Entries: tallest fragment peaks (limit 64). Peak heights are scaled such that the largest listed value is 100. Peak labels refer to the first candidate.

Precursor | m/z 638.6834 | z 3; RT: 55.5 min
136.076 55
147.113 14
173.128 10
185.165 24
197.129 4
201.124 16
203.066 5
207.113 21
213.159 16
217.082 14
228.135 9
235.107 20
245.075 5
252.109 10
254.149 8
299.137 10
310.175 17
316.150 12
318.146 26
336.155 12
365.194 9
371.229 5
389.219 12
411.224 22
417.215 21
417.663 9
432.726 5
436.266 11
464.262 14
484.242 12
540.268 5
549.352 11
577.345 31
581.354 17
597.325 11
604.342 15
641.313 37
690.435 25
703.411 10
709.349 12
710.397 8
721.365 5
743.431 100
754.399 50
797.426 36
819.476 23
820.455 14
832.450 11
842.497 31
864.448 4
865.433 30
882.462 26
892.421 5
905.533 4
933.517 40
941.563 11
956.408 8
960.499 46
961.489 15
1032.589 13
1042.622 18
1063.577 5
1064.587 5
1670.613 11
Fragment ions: 136.076 = imm. Y; 754.399 = y6; 933.517 = b8; 641.313 = y5; 577.345 = b5; 865.433 = y7-NH3; 882.462 = y7; 690.435 = b6; 185.165 = a2; 819.476 = b7; 411.224 = y3; 310.175 = y2; 213.159 = b2; 147.113 = y1; 464.262 = b4; 1032.589 = b9; 549.352 = a5; 436.266 = a4; 252.109 = int. NH; 365.194 = int. NHL; 228.135 = int. VQ; 432.726 = y7-H2O++; 540.268 = y4; 864.448 = y7-H2O
Best match: IVNHLIENVQLTETYK, firm
Precursor error: +1.3 ppm; Explained intensity: 45%; Backbone bonds with an ion: 13 of 15; Measured neutral mass: 1913.028 Da; Order not fixed by the main ion series: I1-V2, N3-H4
Looks chimeric with: YATVVPSGIEIK [z=2] - 235.107 = b2; 336.155 = b3; 743.431 = y7; 842.497 = y8; 941.563 = y9; 1042.622 = y10

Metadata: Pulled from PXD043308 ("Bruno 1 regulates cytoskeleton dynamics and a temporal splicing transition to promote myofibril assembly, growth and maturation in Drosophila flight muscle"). Material from Drosophila melanogaster was analysed. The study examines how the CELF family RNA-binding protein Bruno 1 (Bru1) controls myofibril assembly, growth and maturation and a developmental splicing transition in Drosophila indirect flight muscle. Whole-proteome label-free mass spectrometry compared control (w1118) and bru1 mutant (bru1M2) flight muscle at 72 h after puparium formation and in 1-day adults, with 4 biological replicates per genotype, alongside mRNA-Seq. Experimental condition: material: flight muscle. Protease: trypsin. Acquisition details: instrument Q Exactive HF, fragmentation HCD.